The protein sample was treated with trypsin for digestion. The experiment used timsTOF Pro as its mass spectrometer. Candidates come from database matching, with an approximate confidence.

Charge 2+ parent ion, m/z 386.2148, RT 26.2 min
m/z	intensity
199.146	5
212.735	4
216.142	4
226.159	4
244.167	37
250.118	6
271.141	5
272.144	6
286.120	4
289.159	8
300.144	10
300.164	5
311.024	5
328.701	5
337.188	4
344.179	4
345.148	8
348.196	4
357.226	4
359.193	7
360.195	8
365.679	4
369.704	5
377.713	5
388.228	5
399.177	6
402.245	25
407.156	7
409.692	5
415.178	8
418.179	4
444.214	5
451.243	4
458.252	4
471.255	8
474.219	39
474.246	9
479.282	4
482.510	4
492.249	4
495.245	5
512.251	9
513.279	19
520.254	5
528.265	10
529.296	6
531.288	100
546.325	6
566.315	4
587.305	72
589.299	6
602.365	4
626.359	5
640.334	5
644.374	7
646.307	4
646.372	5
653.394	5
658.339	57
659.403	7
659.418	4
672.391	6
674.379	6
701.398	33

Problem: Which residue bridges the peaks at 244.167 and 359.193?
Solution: The difference is 115.026, which corresponds to aspartate (D), residue mass 115.027.

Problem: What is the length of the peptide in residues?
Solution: Peptide length = 7 residues.

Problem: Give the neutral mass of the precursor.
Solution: From (m/z − 1.00728) × 2 we get 770.415 Da.

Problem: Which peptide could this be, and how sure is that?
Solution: LAIDDPK - very strong

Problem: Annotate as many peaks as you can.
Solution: 244.17 (y2), 359.19 (y3), 474.22 (y4), 528.27 (b5), 587.31 (y5), 640.33 (y6-H2O), 658.34 (y6)